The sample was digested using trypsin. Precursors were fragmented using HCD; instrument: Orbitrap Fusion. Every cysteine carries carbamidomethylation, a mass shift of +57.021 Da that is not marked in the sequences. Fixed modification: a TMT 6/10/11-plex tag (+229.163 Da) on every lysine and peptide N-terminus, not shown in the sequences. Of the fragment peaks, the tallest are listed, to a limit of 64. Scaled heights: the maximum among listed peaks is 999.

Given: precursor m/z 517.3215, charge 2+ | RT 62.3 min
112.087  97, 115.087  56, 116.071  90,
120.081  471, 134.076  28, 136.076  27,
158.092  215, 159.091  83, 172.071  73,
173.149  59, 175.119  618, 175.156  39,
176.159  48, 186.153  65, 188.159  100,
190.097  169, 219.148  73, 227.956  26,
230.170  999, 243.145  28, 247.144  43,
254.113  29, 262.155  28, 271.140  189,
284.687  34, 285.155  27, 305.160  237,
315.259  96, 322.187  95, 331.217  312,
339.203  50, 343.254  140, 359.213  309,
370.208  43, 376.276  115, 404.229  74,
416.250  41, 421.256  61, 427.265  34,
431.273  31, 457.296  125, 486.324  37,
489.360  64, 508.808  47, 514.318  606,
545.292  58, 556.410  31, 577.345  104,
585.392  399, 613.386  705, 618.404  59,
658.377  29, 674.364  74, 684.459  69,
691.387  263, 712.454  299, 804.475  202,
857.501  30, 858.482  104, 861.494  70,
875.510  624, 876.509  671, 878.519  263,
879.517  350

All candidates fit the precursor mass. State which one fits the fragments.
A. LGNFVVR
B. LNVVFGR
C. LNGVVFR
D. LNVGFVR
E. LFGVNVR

LNGVVFR (C). Matched b and y ion counts: 4 for A, 5 for B, 10 for C, 7 for D and 3 for E.

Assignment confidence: 99%
Peak labels:
tag ion	230.170
b4	613.386
y1	175.119
b3	514.318
imm. F	120.081
a4	585.392
b5	712.454
y6	691.387
y2-NH3	305.160
y1-NH3	158.092
internal NGV	271.140
b1	343.254
b2	457.296
y5	577.345
imm. R-NH3	112.087
a1	315.259
y2	322.187
y6-NH3	674.364
y3-NH3	404.229
internal VF-CO	219.148
internal NG	172.071
a5	684.459
y3	421.256
p-NH3++	508.808
internal VF	247.144
internal NGVV	370.208
a3	486.324